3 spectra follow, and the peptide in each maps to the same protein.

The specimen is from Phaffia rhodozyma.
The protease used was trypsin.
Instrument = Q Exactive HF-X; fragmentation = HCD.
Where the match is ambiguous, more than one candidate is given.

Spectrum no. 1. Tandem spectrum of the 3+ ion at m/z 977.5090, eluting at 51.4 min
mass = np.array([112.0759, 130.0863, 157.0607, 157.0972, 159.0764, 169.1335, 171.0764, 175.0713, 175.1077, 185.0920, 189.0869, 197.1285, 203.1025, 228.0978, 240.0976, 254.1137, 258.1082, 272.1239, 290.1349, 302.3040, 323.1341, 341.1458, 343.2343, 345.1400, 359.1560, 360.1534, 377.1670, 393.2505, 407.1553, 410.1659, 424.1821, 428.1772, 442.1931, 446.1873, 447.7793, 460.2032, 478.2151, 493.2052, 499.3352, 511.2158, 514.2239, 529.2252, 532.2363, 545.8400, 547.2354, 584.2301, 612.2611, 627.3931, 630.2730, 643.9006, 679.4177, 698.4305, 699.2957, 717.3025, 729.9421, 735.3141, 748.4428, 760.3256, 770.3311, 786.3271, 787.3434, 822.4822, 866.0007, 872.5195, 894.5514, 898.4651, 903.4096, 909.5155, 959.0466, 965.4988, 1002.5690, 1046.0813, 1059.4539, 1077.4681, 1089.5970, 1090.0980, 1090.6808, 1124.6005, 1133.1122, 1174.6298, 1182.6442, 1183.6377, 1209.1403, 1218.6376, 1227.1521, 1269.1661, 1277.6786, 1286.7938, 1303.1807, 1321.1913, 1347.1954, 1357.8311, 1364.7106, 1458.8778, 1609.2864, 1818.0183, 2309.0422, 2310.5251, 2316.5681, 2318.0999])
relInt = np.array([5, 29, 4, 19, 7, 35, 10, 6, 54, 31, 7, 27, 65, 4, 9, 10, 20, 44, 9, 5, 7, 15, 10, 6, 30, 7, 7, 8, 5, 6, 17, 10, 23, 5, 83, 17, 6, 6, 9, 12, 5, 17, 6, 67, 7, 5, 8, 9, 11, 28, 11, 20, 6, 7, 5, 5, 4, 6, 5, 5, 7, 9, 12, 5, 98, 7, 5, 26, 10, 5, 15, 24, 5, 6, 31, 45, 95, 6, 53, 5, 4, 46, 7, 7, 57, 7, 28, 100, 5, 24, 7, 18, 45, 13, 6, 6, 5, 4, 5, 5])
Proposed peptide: TTSSTSTSSSSVSSGQTAPVPVPVAQRPVK
ID confidence: 0.99
Peak labels:
| m/z | ion |
|---|---|
| 130.09 | y1-NH3 |
| 157.06 | int(SS-H2O) |
| 169.13 | int(PV-CO) |
| 171.08 | int(TS-H2O) |
| 175.07 | int(SS) |
| 175.11 | a2 |
| 185.09 | b2-H2O |
| 189.09 | int(TS) |
| 197.13 | int(PV) |
| 203.10 | b2 |
| 272.12 | b3-H2O |
| 290.13 | b3 |
| 343.23 | y3 |
| 359.16 | b4-H2O |
| 360.15 | int(SSGQ) |
| 377.17 | b4 |
| 393.25 | int(PVPV) |
| 447.78 | y8^2 |
| 460.20 | b5-H2O |
| 478.22 | b5 |
| 499.34 | y4 |
| 545.84 | y10^2 |
| 547.24 | b6-H2O |
| 627.39 | y5 |
| 643.90 | y12^2 |
| 679.42 | y13^2 |
| 698.43 | y6 |
| 729.94 | y14^2 |
| 735.31 | b8-H2O |
| 822.48 | y16^2 |
| 866.00 | y17^2 |
| 894.55 | y8 |
| 909.52 | y18^2 |
| 959.05 | y19^2 |
| 1002.57 | y20^2 |
| 1046.08 | y21^2 |
| 1089.60 | y22^2 |
| 1090.10 | y22^2 isotope |
| 1090.68 | y10 |
| 1124.60 | y23-NH3^2 |
| 1133.11 | y23^2 |
| 1174.63 | y24-H2O^2 |
| 1183.64 | y24^2 |
| 1218.64 | y25-NH3^2 |
| 1227.15 | y25^2 |
| 1269.17 | y26-NH3^2 |
| 1277.68 | y26^2 |
| 1286.79 | y12 |
| 1321.19 | y27^2 |
| 1357.83 | y13 |
| 1364.71 | y28^2 |
| 1458.88 | y14 |
| 1818.02 | y18 |

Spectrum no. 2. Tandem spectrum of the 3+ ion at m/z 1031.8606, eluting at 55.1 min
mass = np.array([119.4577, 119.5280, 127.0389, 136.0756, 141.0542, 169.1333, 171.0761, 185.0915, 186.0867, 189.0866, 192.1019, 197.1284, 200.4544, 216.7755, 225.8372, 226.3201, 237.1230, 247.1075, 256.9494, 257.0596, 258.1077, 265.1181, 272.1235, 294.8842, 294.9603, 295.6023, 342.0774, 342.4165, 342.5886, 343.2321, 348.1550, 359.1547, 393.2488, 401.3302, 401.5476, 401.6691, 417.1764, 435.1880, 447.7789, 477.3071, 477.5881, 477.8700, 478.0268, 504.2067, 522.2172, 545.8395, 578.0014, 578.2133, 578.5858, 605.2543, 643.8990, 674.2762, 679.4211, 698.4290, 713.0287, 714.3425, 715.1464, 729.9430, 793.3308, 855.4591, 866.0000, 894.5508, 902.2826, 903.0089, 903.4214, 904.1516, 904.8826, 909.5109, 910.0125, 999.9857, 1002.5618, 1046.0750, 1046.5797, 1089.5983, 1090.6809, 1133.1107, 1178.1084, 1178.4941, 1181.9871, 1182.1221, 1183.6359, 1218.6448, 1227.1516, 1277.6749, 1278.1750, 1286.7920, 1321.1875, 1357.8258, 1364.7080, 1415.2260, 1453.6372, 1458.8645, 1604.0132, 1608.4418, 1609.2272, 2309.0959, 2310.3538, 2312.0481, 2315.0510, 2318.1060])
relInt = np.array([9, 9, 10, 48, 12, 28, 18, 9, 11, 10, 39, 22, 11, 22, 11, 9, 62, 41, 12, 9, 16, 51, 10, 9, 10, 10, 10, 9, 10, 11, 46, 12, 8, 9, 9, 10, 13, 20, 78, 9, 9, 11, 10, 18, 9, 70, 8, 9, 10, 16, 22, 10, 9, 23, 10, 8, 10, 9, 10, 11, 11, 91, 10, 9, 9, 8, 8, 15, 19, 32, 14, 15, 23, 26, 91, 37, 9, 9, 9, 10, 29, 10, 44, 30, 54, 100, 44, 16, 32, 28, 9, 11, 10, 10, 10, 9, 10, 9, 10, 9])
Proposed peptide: YTTSSTSTSSSSVSSGQTAPVPVPVAQRPVK
ID confidence: 0.99
Peak labels:
| m/z | ion |
|---|---|
| 136.08 | imm(Y) |
| 169.13 | int(PV-CO) |
| 171.08 | int(TS-H2O) |
| 186.09 | int(GQ) |
| 189.09 | int(TS) |
| 197.13 | int(PV) |
| 237.12 | a2 |
| 247.11 | b2-H2O |
| 265.12 | b2 |
| 343.23 | y3 |
| 348.16 | b3-H2O |
| 393.25 | int(PVPV) |
| 435.19 | b4-H2O |
| 447.78 | y8^2 |
| 522.22 | b5-H2O |
| 545.84 | y10^2 |
| 643.90 | y12^2 |
| 679.42 | y13^2 |
| 698.43 | y6 |
| 729.94 | y14^2 |
| 866.00 | y17^2 |
| 894.55 | y8 |
| 909.51 | y18^2 |
| 910.01 | y18^2 isotope |
| 1002.56 | y20^2 |
| 1046.08 | y21^2 |
| 1046.58 | y21^2 isotope |
| 1089.60 | y22^2 |
| 1090.68 | y10 |
| 1133.11 | y23^2 |
| 1183.64 | y24^2 |
| 1218.64 | y25-NH3^2 |
| 1227.15 | y25^2 |
| 1277.67 | y26^2 |
| 1278.18 | y26^2 isotope |
| 1286.79 | y12 |
| 1321.19 | y27^2 |
| 1357.83 | y13 |
| 1364.71 | y28^2 |
| 1415.23 | y29^2 |
| 1458.86 | y14 |

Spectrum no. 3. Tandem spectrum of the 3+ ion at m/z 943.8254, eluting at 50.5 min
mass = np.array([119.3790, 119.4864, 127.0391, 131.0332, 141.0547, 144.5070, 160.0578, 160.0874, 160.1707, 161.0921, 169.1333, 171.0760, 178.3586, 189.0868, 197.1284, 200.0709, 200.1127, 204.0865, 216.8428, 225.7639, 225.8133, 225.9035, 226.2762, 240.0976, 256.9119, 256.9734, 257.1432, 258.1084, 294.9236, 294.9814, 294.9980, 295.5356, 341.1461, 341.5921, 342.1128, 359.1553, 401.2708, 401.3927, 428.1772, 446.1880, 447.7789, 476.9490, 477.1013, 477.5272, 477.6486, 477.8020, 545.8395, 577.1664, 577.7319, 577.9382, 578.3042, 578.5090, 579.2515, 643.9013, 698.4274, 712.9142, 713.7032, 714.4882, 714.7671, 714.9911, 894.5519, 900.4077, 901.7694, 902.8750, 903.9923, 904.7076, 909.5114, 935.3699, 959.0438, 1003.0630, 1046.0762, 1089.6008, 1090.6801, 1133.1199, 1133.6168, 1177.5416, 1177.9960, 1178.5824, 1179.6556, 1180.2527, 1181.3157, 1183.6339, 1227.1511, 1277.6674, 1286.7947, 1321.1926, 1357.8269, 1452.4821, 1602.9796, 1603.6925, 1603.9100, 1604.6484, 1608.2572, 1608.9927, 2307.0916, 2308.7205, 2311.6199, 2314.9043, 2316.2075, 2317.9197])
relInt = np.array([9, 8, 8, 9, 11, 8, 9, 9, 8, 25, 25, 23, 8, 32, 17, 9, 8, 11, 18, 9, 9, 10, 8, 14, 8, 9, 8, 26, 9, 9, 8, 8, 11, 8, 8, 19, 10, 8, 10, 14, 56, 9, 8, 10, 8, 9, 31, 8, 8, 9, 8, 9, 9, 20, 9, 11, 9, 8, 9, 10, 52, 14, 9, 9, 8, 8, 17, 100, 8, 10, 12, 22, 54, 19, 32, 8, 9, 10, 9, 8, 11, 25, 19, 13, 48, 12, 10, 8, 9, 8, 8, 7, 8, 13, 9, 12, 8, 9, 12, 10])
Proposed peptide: TSSTSTSSSSVSSGQTAPVPVPVAQRPVK
ID confidence: 0.99
Peak labels:
| m/z | ion |
|---|---|
| 161.09 | a2 |
| 169.13 | int(PV-CO) |
| 171.08 | b2-H2O |
| 189.09 | b2 |
| 197.13 | int(PV) |
| 258.11 | b3-H2O |
| 359.16 | b4-H2O |
| 446.19 | b5-H2O |
| 447.78 | y8^2 |
| 545.84 | y10^2 |
| 643.90 | y12^2 |
| 698.43 | y6 |
| 894.55 | y8 |
| 909.51 | y18^2 |
| 959.04 | y19^2 |
| 1046.08 | y21^2 |
| 1089.60 | y22^2 |
| 1090.68 | y10 |
| 1133.12 | y23^2 |
| 1133.62 | y23^2 isotope |
| 1183.63 | y24^2 |
| 1227.15 | y25^2 |
| 1277.67 | y26^2 |
| 1286.79 | y12 |
| 1321.19 | y27^2 |
| 1357.83 | y13 |

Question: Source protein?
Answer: ornithine carbamoyltransferase (A0A0F7SHH6).

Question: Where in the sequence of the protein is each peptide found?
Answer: YTTSSTSTSSSSVSSGQTAPVPVPVAQRPVK (28-58), TTSSTSTSSSSVSSGQTAPVPVPVAQRPVK (29-58), TSSTSTSSSSVSSGQTAPVPVPVAQRPVK (30-58).

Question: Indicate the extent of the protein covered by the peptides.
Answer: Of 431 residues, they cover 31 (7%).